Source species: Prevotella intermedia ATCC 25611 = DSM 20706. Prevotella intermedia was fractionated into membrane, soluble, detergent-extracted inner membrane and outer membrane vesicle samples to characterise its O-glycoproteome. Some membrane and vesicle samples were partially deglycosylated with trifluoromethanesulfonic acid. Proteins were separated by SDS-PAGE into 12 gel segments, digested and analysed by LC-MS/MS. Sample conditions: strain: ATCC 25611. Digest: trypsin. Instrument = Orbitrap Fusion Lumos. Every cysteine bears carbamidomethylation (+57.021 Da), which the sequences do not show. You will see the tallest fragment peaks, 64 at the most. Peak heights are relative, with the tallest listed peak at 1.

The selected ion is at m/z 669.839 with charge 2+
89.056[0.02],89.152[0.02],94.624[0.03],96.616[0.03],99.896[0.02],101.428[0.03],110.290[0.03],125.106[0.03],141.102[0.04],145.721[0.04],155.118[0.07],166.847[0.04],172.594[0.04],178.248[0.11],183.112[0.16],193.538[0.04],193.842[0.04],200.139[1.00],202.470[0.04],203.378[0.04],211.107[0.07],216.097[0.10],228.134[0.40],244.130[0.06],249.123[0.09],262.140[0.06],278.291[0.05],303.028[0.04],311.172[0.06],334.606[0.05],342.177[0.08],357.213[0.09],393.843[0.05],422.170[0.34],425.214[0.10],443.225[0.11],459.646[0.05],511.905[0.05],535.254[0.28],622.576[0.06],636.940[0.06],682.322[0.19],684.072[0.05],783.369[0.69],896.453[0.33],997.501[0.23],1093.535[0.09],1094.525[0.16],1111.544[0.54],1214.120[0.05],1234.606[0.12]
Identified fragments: {"262.140": "y2 +DK", "422.170": "y3 +C", "535.254": "y4 +L", "682.322": "y5 +F", "783.369": "y6 +T", "896.453": "y7 +I", "997.501": "y8 +T", "1111.544": "y9 +N", "228.134": "b2 +NL", "342.177": "b3 +N", "443.225": "b4 +T", "244.130": "y2-H2O", "1093.535": "y9-H2O", "1094.525": "y9-NH3", "211.107": "b2-NH3", "425.214": "b4-H2O", "200.139": "a2", "216.097": "internal NT", "249.123": "internal TF"}
Matches:
1) NLNTITFLCDK	very strong, 99%
Modified residues: only the fixed ones | Theoretical neutral mass: 1337.6649 Da | Share of listed intensity explained: 75% | Taxon: Prevotella intermedia | Measured neutral mass: 1337.663 Da